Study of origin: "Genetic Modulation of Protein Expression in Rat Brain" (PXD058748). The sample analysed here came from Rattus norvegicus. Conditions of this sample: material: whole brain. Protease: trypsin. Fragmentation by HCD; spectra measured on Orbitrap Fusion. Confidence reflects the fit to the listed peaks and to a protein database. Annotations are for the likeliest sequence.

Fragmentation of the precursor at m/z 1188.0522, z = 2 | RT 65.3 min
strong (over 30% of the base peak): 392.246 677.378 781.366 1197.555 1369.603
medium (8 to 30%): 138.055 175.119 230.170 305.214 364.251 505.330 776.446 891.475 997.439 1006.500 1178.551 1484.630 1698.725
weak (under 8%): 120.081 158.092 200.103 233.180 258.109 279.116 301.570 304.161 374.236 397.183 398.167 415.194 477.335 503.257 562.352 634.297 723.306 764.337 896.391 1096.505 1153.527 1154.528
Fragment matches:
y1 +R	175.119
y2 +E	304.161
y4 +AQ	503.257
y5 +M	634.297
y6 +F	781.366
y7 +D	896.391
y8 +T	997.439
y9 +V	1096.505
y10 +T	1197.555
y12 +GD	1369.603
y13 +D	1484.630
y15 +VD	1698.725
b1 +[+304.2071]-S	392.246
b2 +L	505.330
b3 +G	562.352
b4 +D	677.378
b5 +V	776.446
b6 +D	891.475
b7 +D	1006.500
b9 +GD	1178.551
y1-17	158.092
y3-17	415.194
y6-17	764.337
a1	364.251
a2	477.335
AQ internal	200.103
QE internal	258.109
FM internal	279.116
immonium F	120.081
cleaved tag	305.214
Peptide candidates:
  [+304.2071]-SLGDVDDGDTVTDFMAQER, probability 0.99
Molecular formula: C92[13C]7H156N24[15N]2O39S
Calculated mass: 2374.0919 Da
Error: -0.9 ppm
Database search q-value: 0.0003
Observed mass: 2374.090 Da
Stretches of unproven order: G8-D9, A16-Q17